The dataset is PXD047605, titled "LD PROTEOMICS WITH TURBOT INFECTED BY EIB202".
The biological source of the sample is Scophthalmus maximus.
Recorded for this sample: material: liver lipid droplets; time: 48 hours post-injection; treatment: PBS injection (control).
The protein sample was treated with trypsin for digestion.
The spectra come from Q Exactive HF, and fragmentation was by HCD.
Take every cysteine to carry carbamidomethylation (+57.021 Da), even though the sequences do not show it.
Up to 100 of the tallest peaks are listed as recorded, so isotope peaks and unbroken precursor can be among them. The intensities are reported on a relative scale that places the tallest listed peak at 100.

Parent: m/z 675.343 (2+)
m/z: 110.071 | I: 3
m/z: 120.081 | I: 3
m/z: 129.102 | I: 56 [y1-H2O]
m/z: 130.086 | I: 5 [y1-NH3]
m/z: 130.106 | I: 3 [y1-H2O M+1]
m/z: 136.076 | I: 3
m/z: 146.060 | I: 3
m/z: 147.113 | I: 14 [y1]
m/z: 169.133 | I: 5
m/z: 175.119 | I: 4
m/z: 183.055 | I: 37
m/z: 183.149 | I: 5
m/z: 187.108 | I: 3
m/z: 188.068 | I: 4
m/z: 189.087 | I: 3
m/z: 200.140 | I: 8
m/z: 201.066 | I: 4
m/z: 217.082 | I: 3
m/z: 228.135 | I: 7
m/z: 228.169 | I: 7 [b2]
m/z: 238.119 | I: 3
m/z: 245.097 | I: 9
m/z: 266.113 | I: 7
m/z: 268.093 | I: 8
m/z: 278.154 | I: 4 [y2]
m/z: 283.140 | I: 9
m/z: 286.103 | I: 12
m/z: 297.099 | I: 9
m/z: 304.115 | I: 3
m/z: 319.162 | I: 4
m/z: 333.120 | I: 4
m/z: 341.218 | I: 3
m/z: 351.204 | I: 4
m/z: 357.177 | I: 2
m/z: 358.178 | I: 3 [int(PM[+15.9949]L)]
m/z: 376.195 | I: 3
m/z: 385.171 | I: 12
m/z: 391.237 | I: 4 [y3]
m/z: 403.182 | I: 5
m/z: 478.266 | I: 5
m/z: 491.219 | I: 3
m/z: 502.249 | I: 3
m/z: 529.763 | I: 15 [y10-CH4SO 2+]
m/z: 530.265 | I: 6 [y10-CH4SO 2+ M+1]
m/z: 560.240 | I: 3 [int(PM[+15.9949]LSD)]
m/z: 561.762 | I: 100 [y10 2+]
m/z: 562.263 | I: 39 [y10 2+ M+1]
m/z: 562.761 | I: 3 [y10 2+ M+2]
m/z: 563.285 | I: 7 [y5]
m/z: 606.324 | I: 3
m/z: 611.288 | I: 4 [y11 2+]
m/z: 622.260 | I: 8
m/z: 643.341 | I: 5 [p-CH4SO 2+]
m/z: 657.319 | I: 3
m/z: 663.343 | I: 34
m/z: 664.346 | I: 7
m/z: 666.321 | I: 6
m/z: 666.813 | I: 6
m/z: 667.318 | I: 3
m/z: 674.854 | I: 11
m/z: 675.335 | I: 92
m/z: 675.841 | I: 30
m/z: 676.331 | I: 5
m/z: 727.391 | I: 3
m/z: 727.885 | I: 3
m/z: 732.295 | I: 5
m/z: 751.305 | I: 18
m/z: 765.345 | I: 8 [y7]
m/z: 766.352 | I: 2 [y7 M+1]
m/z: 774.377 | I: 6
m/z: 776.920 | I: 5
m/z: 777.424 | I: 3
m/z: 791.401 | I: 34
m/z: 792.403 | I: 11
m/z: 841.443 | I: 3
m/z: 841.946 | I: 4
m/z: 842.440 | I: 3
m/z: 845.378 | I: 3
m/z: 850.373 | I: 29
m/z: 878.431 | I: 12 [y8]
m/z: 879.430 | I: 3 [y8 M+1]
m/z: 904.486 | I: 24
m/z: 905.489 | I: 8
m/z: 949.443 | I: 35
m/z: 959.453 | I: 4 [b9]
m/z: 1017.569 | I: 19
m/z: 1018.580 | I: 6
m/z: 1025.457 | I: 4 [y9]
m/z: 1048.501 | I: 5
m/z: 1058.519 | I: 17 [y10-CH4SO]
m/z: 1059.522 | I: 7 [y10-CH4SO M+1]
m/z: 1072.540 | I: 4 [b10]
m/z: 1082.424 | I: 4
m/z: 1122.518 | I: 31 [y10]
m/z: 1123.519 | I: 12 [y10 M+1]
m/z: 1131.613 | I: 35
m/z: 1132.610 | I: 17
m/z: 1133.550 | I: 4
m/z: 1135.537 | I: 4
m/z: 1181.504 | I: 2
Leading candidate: KVPM[+15.9949]LSDGDLMK
Certainty: 99%
Could also be: none
Modifications: oxidation on M4
Elemental formula: C57H100N14O19S2
Backbone bonds with an ion: 9 of 11
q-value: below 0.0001
Protein: Dehydrogenase/reductase 9 (DHRS9, A0A2U9AVC4)
Protein positions: 253-264
Probably mixed in: DTSVVVEMDNSR (2+), giving y1 175.119, b2 217.082, b3 304.115, y3 376.195, b4 403.182, y4 491.219, b5 502.249, y5 622.260, y6 751.305, y7 850.373, y8 949.443, y10 1135.537